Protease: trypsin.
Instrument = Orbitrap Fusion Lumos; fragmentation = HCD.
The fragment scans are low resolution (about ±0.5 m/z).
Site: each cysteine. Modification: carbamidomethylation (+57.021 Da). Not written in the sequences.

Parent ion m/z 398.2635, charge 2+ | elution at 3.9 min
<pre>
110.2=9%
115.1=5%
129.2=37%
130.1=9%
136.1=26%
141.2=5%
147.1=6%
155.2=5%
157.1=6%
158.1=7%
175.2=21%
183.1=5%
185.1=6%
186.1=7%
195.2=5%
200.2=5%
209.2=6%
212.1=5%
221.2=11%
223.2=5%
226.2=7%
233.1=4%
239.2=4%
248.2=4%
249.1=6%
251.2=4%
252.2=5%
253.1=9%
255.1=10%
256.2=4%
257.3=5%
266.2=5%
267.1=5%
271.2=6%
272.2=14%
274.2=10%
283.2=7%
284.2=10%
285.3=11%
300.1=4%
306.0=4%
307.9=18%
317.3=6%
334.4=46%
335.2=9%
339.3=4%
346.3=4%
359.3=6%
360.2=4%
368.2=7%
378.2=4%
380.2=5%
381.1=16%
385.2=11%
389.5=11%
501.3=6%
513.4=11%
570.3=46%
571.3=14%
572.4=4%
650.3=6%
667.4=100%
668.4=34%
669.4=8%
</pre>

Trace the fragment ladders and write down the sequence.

Precursor m/z 398.2635 at 2+ works out to 794.512 Da neutral mass.

Start at 19.018 (water plus a proton) and follow the y series from the C-terminus:
y1 175.2: +156.2 = R
y2 272.2: +97.0 = P
y3 385.2: +113.0 = L/I
y4 513.4: +128.2 = K/Q
y5 570.3: +56.9 = G
y6 667.4: +97.1 = P
The last y ion falls 128.1 short of MH+, which corresponds to K/Q

From the N-terminus, the b series, with one proton (1.007) as its origin:
b2 226.2: +225.2 = a gap that could be K/Q + P
b3 283.2: +57.0 = G

Assigned peptide KPGKLPR, theoretical mass 794.513 Da. Caveat: nothing in these steps tells L from I or K from Q.

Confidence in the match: 99%
Assigned peaks: 175.2 y1, 272.2 y2, 385.2 y3, 513.4 y4, 570.3 y5, 667.4 y6, 334.4 y6^2, 226.2 b2, 283.2 b3, 157.1 y1-H2O, 158.1 y1-NH3, 368.2 y3-NH3, 209.2 b2-NH3, 266.2 b3-NH3, 255.1 a3 or y2-NH3, 389.5 p-H2O^2, 571.3 y5 iso1, 668.4 y6 iso1